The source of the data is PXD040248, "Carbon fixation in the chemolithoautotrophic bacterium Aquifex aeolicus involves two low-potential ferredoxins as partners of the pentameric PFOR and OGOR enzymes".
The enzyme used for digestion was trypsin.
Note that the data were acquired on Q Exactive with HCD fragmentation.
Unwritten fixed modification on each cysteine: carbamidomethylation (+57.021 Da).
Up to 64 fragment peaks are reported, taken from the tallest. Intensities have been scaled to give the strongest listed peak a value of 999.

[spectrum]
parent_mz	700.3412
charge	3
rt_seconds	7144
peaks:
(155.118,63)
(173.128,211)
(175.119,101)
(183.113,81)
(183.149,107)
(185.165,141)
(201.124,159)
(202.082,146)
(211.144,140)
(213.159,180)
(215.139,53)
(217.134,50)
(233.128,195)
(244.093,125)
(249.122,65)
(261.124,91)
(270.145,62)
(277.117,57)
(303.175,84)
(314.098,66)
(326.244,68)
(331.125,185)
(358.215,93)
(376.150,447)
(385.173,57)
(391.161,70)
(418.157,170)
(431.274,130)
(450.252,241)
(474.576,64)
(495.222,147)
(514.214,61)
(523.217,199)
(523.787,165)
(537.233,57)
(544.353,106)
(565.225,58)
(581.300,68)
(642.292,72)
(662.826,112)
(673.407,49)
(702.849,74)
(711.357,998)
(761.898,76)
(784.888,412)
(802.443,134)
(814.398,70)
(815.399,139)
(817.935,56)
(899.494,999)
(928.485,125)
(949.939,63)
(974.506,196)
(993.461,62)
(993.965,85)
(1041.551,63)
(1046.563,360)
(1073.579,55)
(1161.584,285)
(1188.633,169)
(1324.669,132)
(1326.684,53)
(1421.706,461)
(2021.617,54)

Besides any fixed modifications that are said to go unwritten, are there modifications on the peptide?
No, none.

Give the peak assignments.
175.119 (y1 +R); 303.175 (y2 +Q); 431.274 (y3 +K); 544.353 (y4 +I); 673.407 (y5 +E); 802.443 (y6 +E); 899.494 (y7 +P); 450.252 (y7++); 1046.563 (y8 +F); 523.787 (y8++); 1161.584 (y9 +D); 581.300 (y9++); 1324.669 (y10 +Y); 662.826 (y10++); 1421.706 (y11 +P); 711.357 (y11++); 784.888 (y12++ +F); 949.939 (y15++ +SNE); 993.461 (y16++ +S); 201.124 (b2 +LS); 702.849 (y11-NH3++); 183.113 (b2-H2O); 270.145 (b3-H2O); 385.173 (b4-NH3); 514.214 (b5-NH3); 173.128 (a2); 202.082 (internal-SN); 233.128 (internal-PY-CO); 244.093 (internal-NE); 249.122 (internal-EF-CO); 261.124 (internal-PY); 277.117 (internal-EF); 331.125 (internal-SNE); 376.150 (internal-PYD); 391.161 (internal-NEF); 418.157 (internal-SSNE); 523.217 (internal-FPYD); 537.233 (internal-EFPY); 993.965 (y16++ 13C)

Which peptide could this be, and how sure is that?
LSSNEFPYDFPEEIKQR
Estimated confidence: 0.99

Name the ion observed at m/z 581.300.
Identity of m/z 581.300: y9++ - the last 9 residues (DFPEEIKQR), charge 2+.

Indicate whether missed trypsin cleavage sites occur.
No cut occurred after K15, so the count is 1.

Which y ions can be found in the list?
y1, y2, y3, y4, y5, y6, y7, y8, y9, y10, y11, y12, y15 and y16.